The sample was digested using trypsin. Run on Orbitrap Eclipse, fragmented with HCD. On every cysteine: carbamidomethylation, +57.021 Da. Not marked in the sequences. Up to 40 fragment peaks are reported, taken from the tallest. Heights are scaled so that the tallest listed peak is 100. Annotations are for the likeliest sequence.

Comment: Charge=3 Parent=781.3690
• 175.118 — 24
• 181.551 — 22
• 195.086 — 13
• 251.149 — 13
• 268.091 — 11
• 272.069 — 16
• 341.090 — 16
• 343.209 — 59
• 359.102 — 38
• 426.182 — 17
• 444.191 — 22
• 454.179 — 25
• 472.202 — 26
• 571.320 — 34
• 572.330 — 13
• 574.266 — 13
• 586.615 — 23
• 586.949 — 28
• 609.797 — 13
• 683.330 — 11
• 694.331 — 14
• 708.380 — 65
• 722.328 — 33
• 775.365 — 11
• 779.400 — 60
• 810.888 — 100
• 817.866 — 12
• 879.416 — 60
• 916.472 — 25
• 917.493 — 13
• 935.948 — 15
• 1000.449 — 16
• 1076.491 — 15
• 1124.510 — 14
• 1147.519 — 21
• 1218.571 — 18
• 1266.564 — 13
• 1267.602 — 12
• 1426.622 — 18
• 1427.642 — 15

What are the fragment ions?
175.118 y1+
195.086 HG internal
251.149 LH internal
272.069 b2+
341.090 b3-H2O+
343.209 y3+
359.102 b3+
454.179 b4-H2O+
571.320 y5+
574.266 y10++
609.797 y11++
683.330 y12++
694.331 a6+
708.380 y6+
722.328 b6+
775.365 precursor-H2O+++
810.888 y15++
817.866 b15++
879.416 y16++
916.472 y8+
935.948 y17++
1000.449 b18++
1076.491 y9+
1124.510 b10+
1218.571 y11+
1426.622 b13+

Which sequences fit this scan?
(-17.03)-QCSILHGPTFAACHAHVEPAR
Confidence in the match: 99%
Not ruled out: -

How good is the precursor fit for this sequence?
The error is +0.3 ppm, given a calculated m/z of 781.3688.

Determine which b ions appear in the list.
b2, b3, b6, b10, b13, b15 and b18.

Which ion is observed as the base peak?
For m/z 810.888, the assignment is y15++: the last 15 residues (GPTFAACHAHVEPAR), charge 2+.

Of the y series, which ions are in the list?
y1, y3, y5, y6, y8, y9, y10, y11, y12, y15, y16 and y17.